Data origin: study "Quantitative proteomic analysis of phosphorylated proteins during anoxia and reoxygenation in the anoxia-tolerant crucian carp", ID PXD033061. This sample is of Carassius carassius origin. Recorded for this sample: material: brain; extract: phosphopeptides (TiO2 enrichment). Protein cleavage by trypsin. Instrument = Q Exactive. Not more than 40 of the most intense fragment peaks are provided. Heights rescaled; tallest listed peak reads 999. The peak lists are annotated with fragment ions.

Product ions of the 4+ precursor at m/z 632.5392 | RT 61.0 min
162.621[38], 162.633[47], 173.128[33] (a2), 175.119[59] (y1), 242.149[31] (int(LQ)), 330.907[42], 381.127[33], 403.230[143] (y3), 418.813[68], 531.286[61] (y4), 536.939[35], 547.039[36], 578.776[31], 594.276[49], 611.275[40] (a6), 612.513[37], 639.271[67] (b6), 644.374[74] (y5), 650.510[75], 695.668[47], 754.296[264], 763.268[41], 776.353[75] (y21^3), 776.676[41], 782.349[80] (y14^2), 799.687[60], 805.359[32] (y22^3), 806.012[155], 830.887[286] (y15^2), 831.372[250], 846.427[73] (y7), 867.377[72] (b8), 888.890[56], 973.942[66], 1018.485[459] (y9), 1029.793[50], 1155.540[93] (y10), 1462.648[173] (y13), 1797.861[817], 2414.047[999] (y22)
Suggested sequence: ISDEHGIDPTGSYHGDSDLQLDR, 98%
Modifications: none | Chemical formula: C105H159N31O42 | Precursor error: +0.7 ppm | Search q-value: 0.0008 | Observed mass: 2526.128 Da | Order taken from the database: D3-G6, I7-D8, G11-Y13, G15-D16, S17-D18, L21-D22